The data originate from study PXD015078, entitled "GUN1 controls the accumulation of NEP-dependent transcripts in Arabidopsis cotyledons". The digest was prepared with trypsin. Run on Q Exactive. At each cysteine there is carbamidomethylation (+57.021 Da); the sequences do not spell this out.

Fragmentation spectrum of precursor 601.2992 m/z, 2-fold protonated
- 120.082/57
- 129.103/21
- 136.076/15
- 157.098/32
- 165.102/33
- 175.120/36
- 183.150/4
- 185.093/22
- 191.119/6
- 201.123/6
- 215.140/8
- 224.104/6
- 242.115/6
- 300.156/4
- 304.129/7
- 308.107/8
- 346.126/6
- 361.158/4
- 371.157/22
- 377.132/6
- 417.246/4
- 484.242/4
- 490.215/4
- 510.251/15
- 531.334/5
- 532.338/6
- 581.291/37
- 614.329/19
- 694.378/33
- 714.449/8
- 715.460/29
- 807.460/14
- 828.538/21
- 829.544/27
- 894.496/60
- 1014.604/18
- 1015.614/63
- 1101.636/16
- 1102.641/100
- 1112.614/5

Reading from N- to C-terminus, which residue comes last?
Arginine [R].

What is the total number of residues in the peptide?
The peptide has 10 residues.

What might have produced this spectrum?
FCSLIAGFMR
Estimated probability: 0.99
Other contenders: none close

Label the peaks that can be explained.
120.082: F immonium, 175.120: y1+, 308.107: b2+, 361.158: int CSL, 377.132: b3-H2O+, 490.215: b4-H2O+, 510.251: y4+, 581.291: y5+, 694.378: y6+, 807.460: y7+, 894.496: y8+

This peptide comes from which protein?
Methionine S-methyltransferase (MMT1, Q9LTB2), residues 427 to 436 (other genes whose proteins hold it: 2).

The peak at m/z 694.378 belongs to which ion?
The peak at m/z 694.378 is y6+: the last 6 residues (IAGFMR), charge 1+.

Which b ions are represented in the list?
b2.